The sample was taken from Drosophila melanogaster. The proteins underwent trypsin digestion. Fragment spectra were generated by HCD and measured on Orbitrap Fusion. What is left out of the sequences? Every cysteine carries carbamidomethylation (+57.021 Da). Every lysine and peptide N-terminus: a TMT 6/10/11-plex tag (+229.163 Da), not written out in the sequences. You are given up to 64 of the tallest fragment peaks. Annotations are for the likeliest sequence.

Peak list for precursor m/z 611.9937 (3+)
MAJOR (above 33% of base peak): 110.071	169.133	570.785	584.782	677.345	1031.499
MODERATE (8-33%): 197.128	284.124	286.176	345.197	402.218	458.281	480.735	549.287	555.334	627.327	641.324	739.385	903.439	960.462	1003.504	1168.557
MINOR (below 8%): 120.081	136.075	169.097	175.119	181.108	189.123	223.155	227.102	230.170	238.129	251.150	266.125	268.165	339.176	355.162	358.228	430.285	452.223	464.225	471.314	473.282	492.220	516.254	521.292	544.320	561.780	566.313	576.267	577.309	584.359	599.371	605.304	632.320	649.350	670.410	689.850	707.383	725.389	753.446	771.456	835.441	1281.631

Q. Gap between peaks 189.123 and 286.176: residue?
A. A difference of 97.053 is observed; it matches proline (P), residue mass 97.053.

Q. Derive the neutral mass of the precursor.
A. 1832.959 Da, which is the difference m/z − 1.00728 multiplied by 3.

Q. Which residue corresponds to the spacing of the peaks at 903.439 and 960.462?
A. Difference 57.023, in line with glycine (G) (residue mass 57.021).

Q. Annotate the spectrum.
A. y2 = 189.12; y3 = 286.18; b1 = 345.20; b2 = 402.22; b3 = 549.29; b4 = 677.35; b6 = 903.44; b7 = 960.46; b8 = 1031.50; b9 = 1168.56; b9++ = 584.78; b10 = 1281.63; b10++ = 641.32; b11++ = 689.85; b12++ = 739.39; y3-H2O = 268.17; b9-NH3++ = 576.27; b10-H2O++ = 632.32; a3 = 521.29; a4 = 649.35; a8 = 1003.50; AP internal = 169.10; PV-CO internal = 169.13; PV internal = 197.13; HL-CO internal = 223.16; PE internal = 227.10; HL internal = 251.15; GAH internal = 266.13; PEG internal = 284.12; QPE internal = 355.16; PEGAH internal = 492.22; PEGAHL internal = 605.30; immonium H = 110.07; immonium F = 120.08; intact tag = 230.17

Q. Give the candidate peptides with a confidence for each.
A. N[Deamidated]GFQPEGAHLPVAPVA (prob. 99%)

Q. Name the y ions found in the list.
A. y2 and y3.

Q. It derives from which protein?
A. FI01403p (Lcp65Ag3, Q9I7Q6), residues 90 to 105.

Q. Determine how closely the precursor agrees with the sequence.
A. Computed m/z 611.9947, giving -1.7 ppm error.